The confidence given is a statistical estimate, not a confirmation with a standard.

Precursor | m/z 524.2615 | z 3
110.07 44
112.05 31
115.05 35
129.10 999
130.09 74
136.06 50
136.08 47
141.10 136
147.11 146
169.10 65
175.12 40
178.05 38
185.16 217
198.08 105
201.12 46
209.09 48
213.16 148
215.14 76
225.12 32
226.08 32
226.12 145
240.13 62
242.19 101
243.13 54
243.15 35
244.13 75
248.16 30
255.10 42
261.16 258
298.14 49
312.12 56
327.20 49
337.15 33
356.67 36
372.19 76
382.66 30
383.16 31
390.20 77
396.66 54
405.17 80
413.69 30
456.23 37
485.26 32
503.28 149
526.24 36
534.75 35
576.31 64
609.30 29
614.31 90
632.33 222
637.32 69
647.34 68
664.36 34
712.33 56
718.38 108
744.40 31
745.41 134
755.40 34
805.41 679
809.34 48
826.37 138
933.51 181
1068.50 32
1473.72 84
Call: PAEKDNGNIELENK
How sure: 0.99
Mods: none
Molecular formula: C65H107N19O26
Bond coverage: 10 of 13
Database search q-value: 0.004
Peak identities:
129.10: y1-H2O
130.09: y1-NH3
141.10: a2
147.11: y1
169.10: b2
243.15: y2-H2O
244.13: y2-NH3
261.16: y2
298.14: b3
356.67: b7++
372.19: y3-H2O
390.20: y3
405.17: b8-NH3++
413.69: b8++
485.26: internal IELE
503.28: y4
526.24: b10-NH3++
534.75: b10++
614.31: y5-H2O
632.33: y5
637.32: y11++
712.33: b7
745.41: y6
809.34: b8-NH3
826.37: b8
1068.50: b10
1473.72: y13

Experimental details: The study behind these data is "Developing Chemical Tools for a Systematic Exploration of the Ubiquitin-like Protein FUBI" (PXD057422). organism=Homo sapiens. Experimental condition: strain: HEK293T; material: cell lysate pulldown; extract: neutravidin affinity pulldown. Enzyme: trypsin. Instrument used: Orbitrap Exploris 480. Fragment peaks have been charge-reduced to 1+ wherever their charge could be determined.